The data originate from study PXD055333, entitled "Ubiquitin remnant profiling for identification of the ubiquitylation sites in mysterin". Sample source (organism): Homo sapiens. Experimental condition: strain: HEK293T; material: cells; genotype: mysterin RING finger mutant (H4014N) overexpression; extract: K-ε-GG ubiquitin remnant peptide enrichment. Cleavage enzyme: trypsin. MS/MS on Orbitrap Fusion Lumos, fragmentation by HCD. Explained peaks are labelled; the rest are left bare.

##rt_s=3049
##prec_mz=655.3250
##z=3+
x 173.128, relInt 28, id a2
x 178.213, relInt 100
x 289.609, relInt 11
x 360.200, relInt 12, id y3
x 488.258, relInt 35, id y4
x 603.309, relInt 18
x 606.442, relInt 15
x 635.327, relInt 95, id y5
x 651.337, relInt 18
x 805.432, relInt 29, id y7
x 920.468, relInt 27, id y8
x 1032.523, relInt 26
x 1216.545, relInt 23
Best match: TVK(+114.04)HFSTEDGIFQGQR, probability 90%
Elemental formula: C85H130N26O28 | Calculated monoisotopic mass: 1962.9548 Da | Precursor error: -0.8 ppm | Intensity explained: 52% | Source protein: WD repeat-containing protein 74 (WDR74, Q6RFH5) | Precursor neutral mass: 1962.953 Da | Residues the ladder does not order: T1-E8, G10-I11, G14-R16